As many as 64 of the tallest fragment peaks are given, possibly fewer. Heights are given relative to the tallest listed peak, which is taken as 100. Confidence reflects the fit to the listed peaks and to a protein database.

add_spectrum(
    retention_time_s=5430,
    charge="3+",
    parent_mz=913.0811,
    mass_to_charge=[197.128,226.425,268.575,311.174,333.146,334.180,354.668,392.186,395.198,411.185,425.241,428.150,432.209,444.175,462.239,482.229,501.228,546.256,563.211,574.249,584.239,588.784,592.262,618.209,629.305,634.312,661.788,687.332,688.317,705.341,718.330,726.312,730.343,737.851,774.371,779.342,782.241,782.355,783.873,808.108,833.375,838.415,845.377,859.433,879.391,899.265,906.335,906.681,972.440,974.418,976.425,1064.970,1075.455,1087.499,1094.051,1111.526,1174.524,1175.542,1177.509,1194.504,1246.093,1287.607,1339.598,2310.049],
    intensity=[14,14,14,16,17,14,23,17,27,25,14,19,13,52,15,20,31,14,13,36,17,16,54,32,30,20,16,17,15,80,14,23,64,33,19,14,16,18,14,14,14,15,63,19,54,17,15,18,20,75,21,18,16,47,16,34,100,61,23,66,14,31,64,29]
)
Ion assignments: 395.198 = y3 +TM[Oxidation]K | 482.229 = y4 +S | 629.305 = y5 +F | 730.343 = y6 +T | 845.377 = y7 +D | 974.418 = y8 +E | 1087.499 = y9 +L | 1174.524 = y10 +S | 1287.607 = y11 +L | 592.262 = b5 | 705.341 = b6 +L | 879.391 = b7 +C[Propionamide] | 1194.504 = b10 +EDA | 1064.970 = y18-NH3++ | 411.185 = b4-H2O | 574.249 = b5-H2O | 687.332 = b6-H2O | 392.186 = internal-DYL | 444.175 = internal-EDAQ
Putative IDs: {"ELADYLC[Propionamide]EDAQQLSLEDTFSTM[Oxidation]K": 0.99}
Calculated monoisotopic mass: 2736.2146 Da
Share of listed intensity explained: 49%
Source protein: Inverted formin-2 (INF2, Q27J81)
Protein's organism: Homo sapiens
Measured neutral mass: 2736.221 Da
Residues whose order the peaks leave open: E1-Y5, E8-A10, T21-K23

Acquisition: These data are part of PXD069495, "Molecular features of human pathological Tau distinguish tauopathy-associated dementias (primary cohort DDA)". The sample derives from Homo sapiens. Experimental condition: material: cerebral cortex; clinical group: chronic traumatic encephalopathy; extract: sarkosyl-insoluble fraction. enzyme=trypsin. Instrument: timsTOF Pro.